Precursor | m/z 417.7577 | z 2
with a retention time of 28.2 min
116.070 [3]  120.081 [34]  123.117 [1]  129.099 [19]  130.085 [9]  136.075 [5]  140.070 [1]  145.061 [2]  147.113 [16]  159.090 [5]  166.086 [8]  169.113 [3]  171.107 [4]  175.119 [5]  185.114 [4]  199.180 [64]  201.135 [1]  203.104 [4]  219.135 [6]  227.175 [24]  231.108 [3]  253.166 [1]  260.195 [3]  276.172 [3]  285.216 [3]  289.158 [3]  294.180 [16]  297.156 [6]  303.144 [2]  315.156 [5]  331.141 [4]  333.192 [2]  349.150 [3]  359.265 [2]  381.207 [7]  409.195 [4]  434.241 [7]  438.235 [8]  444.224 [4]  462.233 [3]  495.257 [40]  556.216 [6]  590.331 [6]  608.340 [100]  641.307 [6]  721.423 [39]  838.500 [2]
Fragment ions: imm F = 120.081; y1-NH3 = 130.085; internal GS = 145.061; y1 = 147.113; a2 = 199.180; b2 = 227.175; y2-H2O = 276.172; y2 = 294.180; internal GGSF = 349.150; y4 = 438.235; y5 = 495.257; y6-H2O = 590.331; y6 = 608.340; y7 = 721.423
First choice: ILLGGSFK
ID confidence: very strong
Molecular formula: C40H67N9O10
Calculated monoisotopic mass: 833.5011 Da
Precursor mass error: -0.3 ppm
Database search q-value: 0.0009
Precursor neutral mass: 833.501 Da

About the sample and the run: Protease for the digest: trypsin.